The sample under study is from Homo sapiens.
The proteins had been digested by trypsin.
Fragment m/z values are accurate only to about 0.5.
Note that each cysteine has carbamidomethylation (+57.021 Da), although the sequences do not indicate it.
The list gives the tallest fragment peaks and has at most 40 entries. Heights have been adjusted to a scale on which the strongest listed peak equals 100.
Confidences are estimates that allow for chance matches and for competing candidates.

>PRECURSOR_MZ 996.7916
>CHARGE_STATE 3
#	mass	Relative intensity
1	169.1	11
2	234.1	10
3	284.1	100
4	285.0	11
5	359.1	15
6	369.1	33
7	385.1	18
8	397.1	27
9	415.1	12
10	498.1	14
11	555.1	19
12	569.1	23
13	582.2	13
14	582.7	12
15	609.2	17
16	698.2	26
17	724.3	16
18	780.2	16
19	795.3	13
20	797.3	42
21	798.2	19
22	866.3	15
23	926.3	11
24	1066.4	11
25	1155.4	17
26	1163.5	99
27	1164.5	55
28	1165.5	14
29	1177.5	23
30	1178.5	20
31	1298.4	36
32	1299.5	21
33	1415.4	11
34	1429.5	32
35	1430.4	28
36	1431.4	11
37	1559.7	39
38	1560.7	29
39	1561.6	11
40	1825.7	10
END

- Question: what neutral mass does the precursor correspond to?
  2987.353 Da, which is the difference m/z − 1.00728 multiplied by 3.

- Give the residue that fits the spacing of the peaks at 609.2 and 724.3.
  A difference of 115.1 is observed; it matches aspartate (D), residue mass 115.0.

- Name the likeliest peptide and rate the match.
  SHCIAEVENDE[+14.0157]MPADLPSLAADFVESK
ID confidence: strong, 85%

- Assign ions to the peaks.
  y_2 (234.1), y_5 (609.2), y_6 (724.3), y_7 (795.3), y_8 (866.3), y_10 (1066.4), y_11 (1163.5), y_11(2+) (582.2), y_15 (1559.7), b_3 (385.1), b_4 (498.1), b_5 (569.1), b_6 (698.2), b_7 (797.3), b_8 (926.3), b_10 (1155.4), b_11 (1298.4), b_12 (1429.5), b_16 (1825.7), y_15(2+) or b_7-NH3 (780.2), b_7 M+1 (798.2), y_11 M+1 (1164.5), b_11 M+1 (1299.5), b_12 M+1 (1430.4), y_15 M+1 (1560.7)

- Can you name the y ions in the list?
  y2, y5, y6, y7, y8, y10, y11 and y15.

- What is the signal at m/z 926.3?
  m/z 926.3: b_8, the first 8 residues (SHCIAEVE), charge 1+.